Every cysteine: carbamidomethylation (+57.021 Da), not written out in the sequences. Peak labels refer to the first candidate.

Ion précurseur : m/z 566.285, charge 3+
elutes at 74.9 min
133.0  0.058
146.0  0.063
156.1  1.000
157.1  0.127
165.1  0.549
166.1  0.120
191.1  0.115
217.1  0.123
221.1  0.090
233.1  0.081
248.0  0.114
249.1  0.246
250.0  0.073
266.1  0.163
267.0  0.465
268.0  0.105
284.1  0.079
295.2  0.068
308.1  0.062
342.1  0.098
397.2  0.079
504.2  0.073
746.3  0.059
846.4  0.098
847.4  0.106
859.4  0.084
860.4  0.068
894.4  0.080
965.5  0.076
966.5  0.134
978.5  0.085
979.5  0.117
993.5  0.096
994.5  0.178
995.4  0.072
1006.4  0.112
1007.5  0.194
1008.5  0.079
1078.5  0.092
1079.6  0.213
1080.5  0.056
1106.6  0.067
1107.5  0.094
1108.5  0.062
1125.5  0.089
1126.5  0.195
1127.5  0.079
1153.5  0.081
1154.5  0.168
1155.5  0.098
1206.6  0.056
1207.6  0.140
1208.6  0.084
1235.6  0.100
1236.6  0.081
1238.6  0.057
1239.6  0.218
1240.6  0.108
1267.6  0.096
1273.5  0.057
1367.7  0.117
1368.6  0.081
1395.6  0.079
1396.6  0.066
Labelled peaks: 156.1 y(1)+ +H, 284.1 y(2)+ +Q, 397.2 y(3)+ +I, 308.1 b(2)+ +FC, 746.3 b(6)+, 1006.4 b(8)+ +FL, 504.2 b(8)++, 1153.5 b(9)+ +F, 266.1 y(2)-H2O+, 267.0 y(2)-NH3+, 1395.6 b(11)-H2O+, 1396.6 b(11)-H2O+ M+1
Peptide candidates:
- FCANRPFLFFIQH	0.99
Chemical formula: C82H113N21O17S
Explained intensity: 28%
Backbone bonds with an ion: 7 of 12
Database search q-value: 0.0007
Precursor neutral mass: 1695.833 Da
Termini: one end was not made by the enzyme
Residues the ladder does not order: F1-C2, A3-P6, F7-L8

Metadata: The enzyme used for digestion was trypsin. Fragmentation by HCD. The fragment scans are low resolution (about ±0.5 m/z).